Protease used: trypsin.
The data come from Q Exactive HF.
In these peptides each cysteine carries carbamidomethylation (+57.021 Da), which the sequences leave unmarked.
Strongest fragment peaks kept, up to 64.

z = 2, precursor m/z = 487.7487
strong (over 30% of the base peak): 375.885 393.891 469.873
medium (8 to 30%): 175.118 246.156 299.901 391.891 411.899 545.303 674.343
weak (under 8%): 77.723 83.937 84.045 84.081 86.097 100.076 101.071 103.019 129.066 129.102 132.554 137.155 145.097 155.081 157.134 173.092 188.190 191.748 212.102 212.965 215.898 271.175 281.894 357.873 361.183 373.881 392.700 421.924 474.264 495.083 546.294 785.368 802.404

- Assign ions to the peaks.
  175.118 = y1 | 246.156 = y2 | 361.183 = y3 | 474.264 = y4 | 545.303 = y5 | 674.343 = y6 | 802.404 = y7 | 173.092 = b2 | 785.368 = y7-NH3 | 392.700 = y7-H2O++ | 155.081 = b2-H2O | 145.097 = a2 | 84.045 = imm E-H2O | 86.097 = imm L/I | 101.071 = imm Q

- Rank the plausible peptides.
  1. ATQEAIDAR | confident, 99%